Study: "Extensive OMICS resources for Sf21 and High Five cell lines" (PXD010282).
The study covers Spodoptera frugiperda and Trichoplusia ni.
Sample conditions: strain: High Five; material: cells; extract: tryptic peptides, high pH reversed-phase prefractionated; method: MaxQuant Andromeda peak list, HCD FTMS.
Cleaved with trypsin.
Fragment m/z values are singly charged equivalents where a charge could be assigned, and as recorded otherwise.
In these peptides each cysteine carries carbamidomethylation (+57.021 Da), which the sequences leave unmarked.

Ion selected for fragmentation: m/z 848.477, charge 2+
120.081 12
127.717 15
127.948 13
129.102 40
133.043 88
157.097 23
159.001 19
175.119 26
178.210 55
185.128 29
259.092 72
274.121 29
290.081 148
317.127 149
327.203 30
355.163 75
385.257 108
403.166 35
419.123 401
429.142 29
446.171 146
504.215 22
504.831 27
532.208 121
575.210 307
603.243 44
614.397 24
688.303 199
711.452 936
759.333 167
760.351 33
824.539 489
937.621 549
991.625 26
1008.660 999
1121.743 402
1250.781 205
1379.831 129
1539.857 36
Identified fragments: 129.102 [a1], 133.043 [immonium C(cam)], 157.097 [b1], 175.119 [y1], 185.128 [internal IA], 259.092 [internal EE], 290.081 [internal CE], 317.127 [b2], 327.203 [internal PTK], 385.257 [y3], 419.123 [internal CEE], 446.171 [b3], 504.831 [y9^2], 532.208 [internal CEEI], 575.210 [b4], 614.397 [y5], 688.303 [b5], 711.452 [y6], 759.333 [b6], 824.539 [y7], 937.621 [y8], 991.625 [y9-NH3], 1008.660 [y9], 1121.743 [y10], 1250.781 [y11], 1379.831 [y12], 1539.857 [y13]
Sequences that fit: {"[Carbamyl]-ICEEIAIIPTKPLR": "good, 85%"}
PTMs: carbamylation on the N-terminus; Molecular formula: C75H130N20O22S; Monoisotopic mass: 1694.9389 Da; Bond coverage: 11 of 13; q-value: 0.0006; Neutral mass: 1694.939 Da